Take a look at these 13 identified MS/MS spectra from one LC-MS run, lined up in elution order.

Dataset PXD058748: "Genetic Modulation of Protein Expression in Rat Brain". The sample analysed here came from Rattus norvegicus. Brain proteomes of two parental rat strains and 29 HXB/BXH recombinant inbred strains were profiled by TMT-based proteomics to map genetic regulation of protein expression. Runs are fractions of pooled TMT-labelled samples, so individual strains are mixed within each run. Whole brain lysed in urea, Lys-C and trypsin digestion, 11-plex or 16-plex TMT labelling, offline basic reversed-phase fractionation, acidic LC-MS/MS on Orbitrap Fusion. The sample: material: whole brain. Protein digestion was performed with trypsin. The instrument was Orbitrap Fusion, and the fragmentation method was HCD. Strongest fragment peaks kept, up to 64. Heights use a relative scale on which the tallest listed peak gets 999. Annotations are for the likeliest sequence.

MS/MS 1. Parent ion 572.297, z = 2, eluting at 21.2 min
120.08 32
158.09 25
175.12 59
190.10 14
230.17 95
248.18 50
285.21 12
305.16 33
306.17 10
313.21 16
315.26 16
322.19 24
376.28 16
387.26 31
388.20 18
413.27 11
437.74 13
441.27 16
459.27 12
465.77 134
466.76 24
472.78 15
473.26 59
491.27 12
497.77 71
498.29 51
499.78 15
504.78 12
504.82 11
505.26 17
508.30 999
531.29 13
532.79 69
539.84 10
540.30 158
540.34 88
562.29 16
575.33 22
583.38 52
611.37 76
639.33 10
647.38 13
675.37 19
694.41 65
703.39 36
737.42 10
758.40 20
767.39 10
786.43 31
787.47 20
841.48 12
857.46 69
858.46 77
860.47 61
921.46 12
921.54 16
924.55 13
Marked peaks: 175.12 y1 +R, 322.19 y2 +F, 639.33 y5 +GLM(ox), 767.39 y6 +Q, 505.26 b2 +(tmt)-M(ox)Q, 562.29 b3 +G, 675.37 b4 +L, 158.09 y1-NH3, 305.16 y2-NH3, 575.33 y5-CH4SO, 703.39 y6-CH4SO, 441.27 b2-CH4SO, 498.29 b3-CH4SO, 611.37 b4-CH4SO, 758.40 b5-CH4SO, 647.38 a4, 540.30 p-CH4SO 2+, 120.08 Imm-F, 230.17 whole tag
Hits:
1) (tmt)-M(ox)QGLM(ox)FR [90%]
Monoisotopic mass: 1142.5779 Da | Cleavages seen: 6 of 6 | Protein match: Protein FAM136A (Fam136a, B0BN94) | Residues: 28-34

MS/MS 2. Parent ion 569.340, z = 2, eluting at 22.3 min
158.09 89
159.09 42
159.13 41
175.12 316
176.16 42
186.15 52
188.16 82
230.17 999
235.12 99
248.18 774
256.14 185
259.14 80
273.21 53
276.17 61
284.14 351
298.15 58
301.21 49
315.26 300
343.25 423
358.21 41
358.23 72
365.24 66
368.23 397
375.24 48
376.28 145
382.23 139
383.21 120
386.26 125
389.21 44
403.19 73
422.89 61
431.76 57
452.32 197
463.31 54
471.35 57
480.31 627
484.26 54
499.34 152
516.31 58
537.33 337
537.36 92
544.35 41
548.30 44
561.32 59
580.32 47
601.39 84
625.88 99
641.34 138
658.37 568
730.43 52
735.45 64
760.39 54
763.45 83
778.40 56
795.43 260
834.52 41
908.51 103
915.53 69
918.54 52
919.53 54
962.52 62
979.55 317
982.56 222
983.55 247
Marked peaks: 175.12 y1 +R, 276.17 y2 +T, 375.24 y3 +V, 561.32 y4 +W, 658.37 y5 +P, 795.43 y6 +H, 343.25 b1 +(tmt)-L, 480.31 b2 +H, 763.45 b4 +PW, 382.23 b4 2+, 431.76 b5 2+ +V, 158.09 y1-NH3, 259.14 y2-NH3, 358.21 y3-NH3, 641.34 y5-NH3, 778.40 y6-NH3, 389.21 y6-H2O 2+, 315.26 a1, 452.32 a2, 735.45 a4, 383.21 int PWV, 484.26 int PWVT, 159.09 Imm-W, 230.17 whole tag
Hits:
1) (tmt)-LHPWVTR [99%]
Monoisotopic mass: 1136.6658 Da | Cleavages seen: 6 of 6 | Protein match: Calcium/calmodulin-dependent protein kinase kinase 2 (Camkk2, O88831) | Residues: 441-447

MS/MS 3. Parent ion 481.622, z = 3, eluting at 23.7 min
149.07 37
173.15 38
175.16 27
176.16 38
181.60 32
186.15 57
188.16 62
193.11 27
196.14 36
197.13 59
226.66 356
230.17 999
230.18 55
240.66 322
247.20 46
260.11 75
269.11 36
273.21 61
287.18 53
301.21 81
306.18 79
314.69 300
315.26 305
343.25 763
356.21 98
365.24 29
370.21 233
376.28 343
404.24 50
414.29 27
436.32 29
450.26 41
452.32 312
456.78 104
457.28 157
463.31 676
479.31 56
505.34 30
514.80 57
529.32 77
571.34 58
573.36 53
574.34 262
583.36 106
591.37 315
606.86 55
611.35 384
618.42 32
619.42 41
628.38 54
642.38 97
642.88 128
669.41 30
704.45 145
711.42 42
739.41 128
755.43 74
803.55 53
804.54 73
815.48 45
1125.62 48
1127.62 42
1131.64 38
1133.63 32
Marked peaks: 376.28 y1 +K(tmt), 463.31 y2 +S, 591.37 y3 +Q, 704.45 y4 +L, 343.25 b1 +(tmt)-L, 240.66 b2 2+ +H, 611.35 b3 +M, 306.18 b3 2+, 739.41 b4 +Q, 370.21 b4 2+, 573.36 y3-H2O, 574.34 y3-NH3, 287.18 y3-H2O 2+, 815.48 y5-NH3, 315.26 a1, 452.32 a2, 583.36 a3, 711.42 a4, 260.11 int MQ, 269.11 int HM, 230.17 whole tag
Hits:
1) (tmt)-LHMQLQSK(tmt) [99%]
Monoisotopic mass: 1441.8481 Da | Cleavages seen: 7 of 7 | Protein match: Beta-soluble NSF attachment protein (Napb, P85969) | Residues: 71-78

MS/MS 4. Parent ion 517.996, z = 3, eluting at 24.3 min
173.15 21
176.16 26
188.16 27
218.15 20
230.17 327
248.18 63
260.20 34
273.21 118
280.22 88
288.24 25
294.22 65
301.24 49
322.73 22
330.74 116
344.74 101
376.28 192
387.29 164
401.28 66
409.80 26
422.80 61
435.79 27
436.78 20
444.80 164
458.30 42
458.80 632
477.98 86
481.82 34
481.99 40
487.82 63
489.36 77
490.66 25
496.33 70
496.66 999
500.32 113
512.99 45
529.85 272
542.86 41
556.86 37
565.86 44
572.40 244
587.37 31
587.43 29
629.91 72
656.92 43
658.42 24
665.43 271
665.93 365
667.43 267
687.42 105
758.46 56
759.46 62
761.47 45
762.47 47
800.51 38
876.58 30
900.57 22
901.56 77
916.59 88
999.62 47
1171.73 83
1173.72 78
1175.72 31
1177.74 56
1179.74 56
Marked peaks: 376.28 y1 +K(tmt), 489.36 y2 +I, 587.43 b1 +(tmt)-K(tmt), 294.22 b1 2+, 344.74 b2 2+ +T, 401.28 b3 2+ +L, 916.59 b4 +D, 458.80 b4 2+, 572.40 y3-CH4SO, 687.42 y4-CH4SO, 800.51 y5-CH4SO, 901.56 y6-CH4SO, 999.62 b5-CH4SO, 496.66 p-CH4SO 3+, 230.17 whole tag
Hits:
1) (tmt)-K(tmt)TLDM(ox)IK(tmt) [99%]
Monoisotopic mass: 1550.9674 Da | Cleavages seen: 6 of 6 | Protein match: Endoplasmin (Hsp90b1, Q66HD0) | Residues: 467-473

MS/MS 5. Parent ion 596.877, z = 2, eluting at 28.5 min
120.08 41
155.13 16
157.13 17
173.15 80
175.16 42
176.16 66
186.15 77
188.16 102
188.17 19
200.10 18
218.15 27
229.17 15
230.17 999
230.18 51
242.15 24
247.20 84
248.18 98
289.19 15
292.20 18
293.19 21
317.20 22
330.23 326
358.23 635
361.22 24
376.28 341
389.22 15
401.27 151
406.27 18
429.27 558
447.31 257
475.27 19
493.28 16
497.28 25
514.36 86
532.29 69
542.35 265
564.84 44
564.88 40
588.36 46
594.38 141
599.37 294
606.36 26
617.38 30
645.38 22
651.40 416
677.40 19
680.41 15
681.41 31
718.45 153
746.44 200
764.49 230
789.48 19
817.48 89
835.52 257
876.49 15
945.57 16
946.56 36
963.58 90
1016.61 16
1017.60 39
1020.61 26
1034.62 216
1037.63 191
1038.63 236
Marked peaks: 376.28 y1 +K(tmt), 447.31 y2 +A, 594.38 y3 +F, 651.40 y4 +G, 764.49 y5 +L, 835.52 y6 +A, 358.23 b1 +(tmt)-Q, 429.27 b2 +A, 542.35 b3 +L, 599.37 b4 +G, 746.44 b5 +F, 817.48 b6 +A, 330.23 a1, 401.27 a2, 514.36 a3, 718.45 a5, 789.48 a6, 588.36 p-NH3 2+, 242.15 int ALG, 389.22 int ALGF, 120.08 Imm-F, 230.17 whole tag
Hits:
1) (tmt)-QALGFAK(tmt) [99%]
Monoisotopic mass: 1191.7381 Da | Cleavages seen: 6 of 6 | Protein match: Long-chain-fatty-acid--CoA ligase ACSBG1 (Acsbg1, Q924N5) | Residues: 435-441

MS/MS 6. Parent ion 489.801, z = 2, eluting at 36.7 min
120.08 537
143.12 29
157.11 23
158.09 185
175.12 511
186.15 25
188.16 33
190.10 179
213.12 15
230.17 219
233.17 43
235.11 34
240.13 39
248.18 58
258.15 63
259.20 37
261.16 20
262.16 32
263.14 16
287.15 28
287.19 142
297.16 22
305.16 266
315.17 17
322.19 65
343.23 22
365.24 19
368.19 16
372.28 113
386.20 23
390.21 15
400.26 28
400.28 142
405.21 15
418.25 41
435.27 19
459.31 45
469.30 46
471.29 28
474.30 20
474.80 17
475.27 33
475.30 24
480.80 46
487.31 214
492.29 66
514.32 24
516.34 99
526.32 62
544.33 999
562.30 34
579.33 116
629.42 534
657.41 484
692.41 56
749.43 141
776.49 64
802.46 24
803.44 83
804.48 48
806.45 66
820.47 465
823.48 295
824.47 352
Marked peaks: 175.12 y1 +R, 322.19 y2 +F, 435.27 y3 +L, 492.29 y4 +G, 579.33 y5 +S, 692.41 y6 +L, 287.19 b1 +(tmt)-G, 400.28 b2 +L, 487.31 b3 +S, 544.33 b4 +G, 657.41 b5 +L, 804.48 b6 +F, 157.11 y1-H2O, 158.09 y1-NH3, 305.16 y2-NH3, 418.25 y3-NH3, 475.27 y4-NH3, 562.30 y5-NH3, 469.30 b3-H2O, 526.32 b4-H2O, 259.20 a1, 372.28 a2, 459.31 a3, 516.34 a4, 629.42 a5, 776.49 a6, 480.80 p-H2O 2+, 233.17 int LF-CO, 240.13 int LSG-H2O, 258.15 int LSG, 261.16 int LF, 405.21 int SGLF, 120.08 Imm-F, 230.17 whole tag
Hits:
1) (tmt)-GLSGLFR [99%]
Monoisotopic mass: 977.5861 Da | Cleavages seen: 6 of 6 | Protein match: Tripartite motif-containing protein 46 (Trim46, A0A0G2JXN2) | Residues: 143-149

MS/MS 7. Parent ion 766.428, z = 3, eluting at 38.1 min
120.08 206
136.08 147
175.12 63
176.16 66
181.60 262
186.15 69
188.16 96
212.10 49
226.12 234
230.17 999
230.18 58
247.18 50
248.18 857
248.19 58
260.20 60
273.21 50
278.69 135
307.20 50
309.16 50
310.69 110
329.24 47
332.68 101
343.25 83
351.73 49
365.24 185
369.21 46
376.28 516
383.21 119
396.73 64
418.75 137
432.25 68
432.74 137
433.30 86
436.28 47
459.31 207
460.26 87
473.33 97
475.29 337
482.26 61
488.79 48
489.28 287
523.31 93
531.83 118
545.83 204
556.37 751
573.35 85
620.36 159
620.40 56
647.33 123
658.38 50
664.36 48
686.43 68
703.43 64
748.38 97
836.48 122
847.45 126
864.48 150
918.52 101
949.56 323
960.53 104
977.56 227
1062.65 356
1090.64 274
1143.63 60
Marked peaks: 376.28 y1 +K(tmt), 523.31 y2 +M(ox), 620.36 y3 +P, 310.69 y3 2+, 664.36 b3 +(tmt)-YRD, 332.68 b3 2+, 383.21 b4 2+ +T, 864.48 b5 +V, 432.74 b5 2+, 977.56 b6 +L, 489.28 b6 2+, 1090.64 b7 +L, 545.83 b7 2+, 658.38 b9 2+ +PQ, 459.31 y2-CH4SO, 556.37 y3-CH4SO, 278.69 y3-CH4SO 2+, 703.43 y4-CH4SO, 918.52 y6-CH4SO, 1143.63 y8-CH4SO, 647.33 b3-NH3, 748.38 b4-NH3, 847.45 b5-NH3, 960.53 b6-NH3, 365.24 a1, 836.48 a5, 949.56 a6, 1062.65 a7, 120.08 Imm-F, 136.08 Imm-Y, 230.17 whole tag
Hits:
1) (tmt)-YRDTVLLPQTNFPM(ox)K(tmt) [99%]
Monoisotopic mass: 2296.2655 Da | Cleavages seen: 9 of 14

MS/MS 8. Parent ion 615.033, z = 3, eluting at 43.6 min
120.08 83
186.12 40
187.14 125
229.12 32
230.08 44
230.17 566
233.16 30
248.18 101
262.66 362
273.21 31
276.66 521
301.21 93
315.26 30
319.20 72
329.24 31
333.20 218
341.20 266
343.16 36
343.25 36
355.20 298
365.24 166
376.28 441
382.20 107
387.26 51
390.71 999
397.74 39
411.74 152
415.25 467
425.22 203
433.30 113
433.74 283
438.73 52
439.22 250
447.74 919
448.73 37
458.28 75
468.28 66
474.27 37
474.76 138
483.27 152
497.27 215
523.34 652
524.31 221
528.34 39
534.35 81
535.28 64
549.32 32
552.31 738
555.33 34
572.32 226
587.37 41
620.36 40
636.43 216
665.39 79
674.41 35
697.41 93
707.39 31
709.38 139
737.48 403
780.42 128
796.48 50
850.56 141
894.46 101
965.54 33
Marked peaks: 376.28 y1 +K(tmt), 523.34 y2 +F, 636.43 y3 +I, 737.48 y4 +T, 850.56 y5 +I, 301.21 b1 +(tmt)-A, 415.25 b2 +N, 552.31 b3 +H, 276.66 b3 2+, 665.39 b4 +L, 333.20 b4 2+, 780.42 b5 +D, 390.71 b5 2+, 894.46 b6 +N, 447.74 b6 2+, 497.27 b7 2+ +V, 535.28 b3-NH3, 382.20 b5-NH3 2+, 438.73 b6-H2O 2+, 439.22 b6-NH3 2+, 273.21 a1, 387.26 a2, 524.31 a3, 229.12 int LD, 230.08 int DN, 343.16 int LDN, 120.08 Imm-F, 230.17 whole tag
Hits:
1) (tmt)-ANHLDNVITIFK(tmt) [99%]
Monoisotopic mass: 1842.0769 Da | Cleavages seen: 11 of 11

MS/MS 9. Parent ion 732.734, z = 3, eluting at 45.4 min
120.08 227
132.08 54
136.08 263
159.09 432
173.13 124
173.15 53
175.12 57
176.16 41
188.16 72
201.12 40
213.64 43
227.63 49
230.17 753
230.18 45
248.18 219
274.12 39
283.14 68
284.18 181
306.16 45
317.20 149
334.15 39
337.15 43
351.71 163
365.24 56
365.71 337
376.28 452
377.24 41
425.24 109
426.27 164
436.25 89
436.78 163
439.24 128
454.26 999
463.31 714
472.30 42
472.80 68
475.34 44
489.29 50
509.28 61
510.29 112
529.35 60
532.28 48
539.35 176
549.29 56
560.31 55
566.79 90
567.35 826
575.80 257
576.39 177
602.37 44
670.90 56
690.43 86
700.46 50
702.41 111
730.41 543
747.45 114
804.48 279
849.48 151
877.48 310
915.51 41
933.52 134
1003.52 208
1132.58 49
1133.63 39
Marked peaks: 376.28 y1 +K(tmt), 463.31 y2 +S, 576.39 y3 +L, 690.43 y4 +N, 747.45 y5 +G, 804.48 y6 +G, 933.52 y7 +E, 1133.63 y9 +SL, 317.20 b1 +(tmt)-S, 454.26 b2 +H, 227.63 b2 2+, 567.35 b3 +I, 284.18 b3 2+, 730.41 b4 +Y, 365.71 b4 2+, 877.48 b5 +F, 439.24 b5 2+, 532.28 b6 2+ +W, 575.80 b7 2+ +S, 915.51 y7-H2O, 436.25 b2-H2O, 1132.58 b7-H2O, 566.79 b7-H2O 2+, 426.27 a2, 539.35 a3, 702.41 a4, 849.48 a5, 173.13 int SL-CO, 201.12 int SL, 274.12 int WS, 306.16 int FW-CO, 334.15 int FW, 120.08 Imm-F, 136.08 Imm-Y, 159.09 Imm-W, 230.17 whole tag
Hits:
1) (tmt)-SHIYFWSLEGGNLSK(tmt) [99%]
Monoisotopic mass: 2195.1781 Da | Cleavages seen: 14 of 14 | Protein match: Echinoderm microtubule-associated protein-like 2 (Eml2, Q6P6T4) | Residues: 227-241

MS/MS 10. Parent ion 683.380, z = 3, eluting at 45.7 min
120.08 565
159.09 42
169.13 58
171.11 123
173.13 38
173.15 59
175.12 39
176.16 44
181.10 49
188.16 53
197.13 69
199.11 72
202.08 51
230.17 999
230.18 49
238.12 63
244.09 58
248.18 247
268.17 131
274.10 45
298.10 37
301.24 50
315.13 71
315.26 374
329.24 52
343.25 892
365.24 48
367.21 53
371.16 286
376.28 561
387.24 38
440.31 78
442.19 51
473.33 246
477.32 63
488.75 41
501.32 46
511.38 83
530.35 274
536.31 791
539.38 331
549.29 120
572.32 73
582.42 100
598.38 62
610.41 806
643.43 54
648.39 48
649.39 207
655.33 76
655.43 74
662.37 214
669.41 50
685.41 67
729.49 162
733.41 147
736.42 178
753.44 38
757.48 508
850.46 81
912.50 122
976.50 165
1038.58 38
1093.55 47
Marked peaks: 376.28 y1 +K(tmt), 536.31 y2 +C(cam), 649.39 y3 +L, 736.42 y4 +S, 850.46 y5 +N, 1093.55 y8 +GDA, 343.25 b1 +(tmt)-I, 440.31 b2 +P, 539.38 b3 +V, 610.41 b4 +A, 757.48 b5 +F, 315.26 a1, 511.38 a3, 582.42 a4, 729.49 a5, 169.13 int PV-CO, 171.11 int VA, 181.10 int PT-H2O, 197.13 int PV, 199.11 int PT, 202.08 int NS, 244.09 int GDA, 268.17 int PVA, 274.10 int TGD, 371.16 int PTGD, 442.19 int PTGDA, 120.08 Imm-F, 230.17 whole tag
Hits:
1) (tmt)-IPVAFPTGDANSLC(cam)K(tmt) [99%]
Monoisotopic mass: 2047.1178 Da | Cleavages seen: 11 of 14 | Protein match: DmX-like protein 1 (Dmxl1, A0A8I5ZU67) | Residues: 530-544

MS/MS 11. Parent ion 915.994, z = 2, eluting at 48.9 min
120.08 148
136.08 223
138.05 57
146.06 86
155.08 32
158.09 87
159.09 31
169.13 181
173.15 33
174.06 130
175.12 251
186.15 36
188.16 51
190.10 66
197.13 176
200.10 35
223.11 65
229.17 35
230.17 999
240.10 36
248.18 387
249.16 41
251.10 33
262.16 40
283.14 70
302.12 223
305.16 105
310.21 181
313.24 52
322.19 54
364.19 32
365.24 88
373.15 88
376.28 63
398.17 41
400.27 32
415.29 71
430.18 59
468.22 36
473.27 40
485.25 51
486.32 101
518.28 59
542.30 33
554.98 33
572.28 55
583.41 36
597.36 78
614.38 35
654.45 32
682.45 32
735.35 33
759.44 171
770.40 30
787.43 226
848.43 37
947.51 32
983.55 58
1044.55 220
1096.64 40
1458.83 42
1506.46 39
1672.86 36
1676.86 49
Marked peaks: 175.12 y1 +R, 322.19 y2 +F, 485.25 y3 +Y, 572.28 y4 +S, 735.35 y5 +Y, 848.43 y6 +L, 947.51 y7 +V, 1044.55 y8 +P, 1458.83 y10 +GK(tmt), 174.06 b1 +(ac)-M, 302.12 b2 +Q, 373.15 b3 +A, 430.18 b4 +G, 787.43 b5 +K(tmt), 983.55 b7 +PV, 1096.64 b8 +L, 158.09 y1-NH3, 305.16 y2-NH3, 468.22 y3-NH3, 770.40 b5-NH3, 146.06 a1, 759.44 a5, 310.21 int PVL, 364.19 int LYS, 398.17 int SYF, 473.27 int PVLY, 486.32 int AGK(tmt), 614.38 int QAGK(tmt), 120.08 Imm-F, 136.08 Imm-Y, 230.17 whole tag
Hits:
1) (ac)-MQAGK(tmt)PVLYSYFR [99%]
Monoisotopic mass: 1829.9701 Da | Cleavages seen: 12 of 12 | Protein match: Maleylacetoacetate isomerase (Gstz1, P57113) | Residues: 1-13

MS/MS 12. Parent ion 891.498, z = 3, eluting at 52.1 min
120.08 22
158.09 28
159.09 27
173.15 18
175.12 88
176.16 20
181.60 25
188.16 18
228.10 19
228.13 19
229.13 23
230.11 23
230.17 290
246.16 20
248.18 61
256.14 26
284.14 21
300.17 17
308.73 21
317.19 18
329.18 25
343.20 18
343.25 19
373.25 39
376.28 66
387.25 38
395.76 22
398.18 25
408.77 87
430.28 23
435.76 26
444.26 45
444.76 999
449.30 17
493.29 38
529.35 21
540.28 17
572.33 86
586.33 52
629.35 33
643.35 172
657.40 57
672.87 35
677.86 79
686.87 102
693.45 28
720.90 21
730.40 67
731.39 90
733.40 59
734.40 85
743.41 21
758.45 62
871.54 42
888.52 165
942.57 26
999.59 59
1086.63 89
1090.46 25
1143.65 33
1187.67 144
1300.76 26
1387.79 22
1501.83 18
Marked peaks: 175.12 y1 +R, 246.16 y2 +A, 317.19 y3 +A, 430.28 y4 +L, 529.35 y5 +V, 657.40 y7 +GA, 758.45 y8 +T, 871.54 y9 +L, 942.57 y10 +A, 999.59 y11 +G, 1086.63 y12 +S, 1187.67 y13 +T, 1300.76 y14 +I, 1387.79 y15 +S, 1501.83 y16 +N, 387.25 b3 2+ +(tmt)-GK(tmt)E, 888.52 b4 +D, 444.76 b4 2+, 493.29 b5 2+ +P, 586.33 b6 2+ +W, 643.35 b7 2+ +N, 686.87 b8 2+ +S, 743.41 b9 2+ +I, 158.09 y1-NH3, 229.13 y2-NH3, 300.17 y3-NH3, 435.76 b4-H2O 2+, 677.86 b8-H2O 2+, 734.40 b9-H2O 2+, 228.13 int GAV, 230.11 int TGA, 256.14 int PW-CO, 284.14 int PW, 329.18 int SGAL, 343.20 int GALT, 398.18 int PWN, 159.09 Imm-W, 230.17 whole tag
Hits:
1) (tmt)-GK(tmt)EDPWNSITSGALTGAVLAAR [99%]
Monoisotopic mass: 2671.4699 Da | Cleavages seen: 18 of 21 | Protein match: Translocase of inner mitochondrial membrane 17b (Timm17b, A0A8J8XD91) | Residues: 85-106

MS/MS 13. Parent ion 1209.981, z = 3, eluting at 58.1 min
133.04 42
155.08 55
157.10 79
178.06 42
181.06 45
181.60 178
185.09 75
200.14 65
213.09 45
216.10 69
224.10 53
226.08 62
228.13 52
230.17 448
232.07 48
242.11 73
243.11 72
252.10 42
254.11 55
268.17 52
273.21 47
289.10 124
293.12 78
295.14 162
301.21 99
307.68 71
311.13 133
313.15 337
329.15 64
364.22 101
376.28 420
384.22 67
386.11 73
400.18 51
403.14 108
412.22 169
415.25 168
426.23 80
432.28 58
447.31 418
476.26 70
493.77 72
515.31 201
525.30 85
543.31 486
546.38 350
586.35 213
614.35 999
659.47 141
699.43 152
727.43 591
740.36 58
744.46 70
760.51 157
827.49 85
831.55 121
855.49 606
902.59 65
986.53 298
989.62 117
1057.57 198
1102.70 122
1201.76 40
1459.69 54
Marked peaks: 376.28 y1 +K(tmt), 447.31 y2 +A, 546.38 y3 +V, 659.47 y4 +I, 760.51 y5 +T, 831.55 y6 +A, 902.59 y7 +A, 989.62 y8 +S, 1102.70 y9 +L, 1201.76 y10 +V, 301.21 b1 +(tmt)-A, 415.25 b2 +N, 543.31 b3 +Q, 614.35 b4 +A, 727.43 b5 +I, 855.49 b6 +Q, 986.53 b7 +M, 1057.57 b8 +A, 1459.69 b11 +C(cam)QN, 525.30 b3-H2O, 273.21 a1, 515.31 a3, 586.35 a4, 699.43 a5, 827.49 a6, 155.08 int PG, 157.10 int SP-CO, 185.09 int SP, 200.14 int NL-CO, 213.09 int DP, 216.10 int SQ, 224.10 int PGS-H2O, 228.13 int NL, 232.07 int AC(cam), 242.11 int PGS, 243.11 int NQ, 289.10 int C(cam)Q, 295.14 int PSQ-H2O, 313.15 int PSQ, 329.15 int PGSS, 400.18 int SPSQ, 403.14 int C(cam)QN, 412.22 int PSQV, 133.04 Imm-C(cam), 230.17 whole tag
Hits:
1) (tmt)-ANQAIQMAC(cam)QNLVDPGSSPSQVLSAATIVAK(tmt) [99%]
Monoisotopic mass: 3626.9166 Da | Cleavages seen: 19 of 30